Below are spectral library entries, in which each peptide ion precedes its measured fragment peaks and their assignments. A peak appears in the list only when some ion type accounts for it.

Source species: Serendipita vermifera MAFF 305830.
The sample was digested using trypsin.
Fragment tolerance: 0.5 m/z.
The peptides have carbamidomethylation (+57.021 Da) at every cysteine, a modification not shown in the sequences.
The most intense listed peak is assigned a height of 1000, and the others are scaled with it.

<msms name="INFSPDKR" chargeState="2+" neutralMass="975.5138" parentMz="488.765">
<mass>158.23 175.31 210.15 228.23 258.39 303.25 358.28 375.28 432.45 444.42 462.40 479.61 515.56 602.29 657.43 674.27</mass>
<relInt>45 243 74 165 169 646 152 131 64 199 236 1000 172 138 72 531</relInt>
<assignment>"y1-NH3" "y1" "b2-H2O" "b2" "y4^2" "y2" "b3-NH3" "b3" "y7^2" "b4-H2O" "b4" "precursor-H2O^2" "y4" "y5" "b6-NH3" "b6"</assignment>
</msms>
Est. probability: 95%

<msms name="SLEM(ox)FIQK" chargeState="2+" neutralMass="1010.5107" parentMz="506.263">
<mass>200.81 477.30 497.40 606.30 737.22 811.45 865.25</mass>
<relInt>150 122 154 164 149 1000 177</relInt>
<assignment>"b2" "b4" "precursor-H2O^2" "b5-H2O" "b6" "y6" "b7"</assignment>
</msms>
Est. probability: 99%

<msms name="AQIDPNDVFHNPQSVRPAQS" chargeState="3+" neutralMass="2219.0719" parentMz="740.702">
<mass>402.20 558.33 657.40 705.67 791.49 853.50 897.10 954.66 993.98 1011.26</mass>
<relInt>47 67 24 131 26 21 752 572 28 1000</relInt>
<assignment>"y4" "y5" "y6" "b19^3" "y14^2" "b8" "y16^2" "y17^2" "b18^2" "y18^2"</assignment>
</msms>
Est. probability: 99%

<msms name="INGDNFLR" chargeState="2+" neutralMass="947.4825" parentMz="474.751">
<mass>175.26 228.15 285.23 435.36 466.12 514.30 549.33 664.46 703.47 721.44 835.59</mass>
<relInt>43 94 27 31 1000 80 38 32 22 305 86</relInt>
<assignment>"y1" "b2" "b3" "y3" "precursor-H2O^2" "b5" "y4" "y5" "y6-H2O" "y6" "y7"</assignment>
</msms>
Est. probability: 99%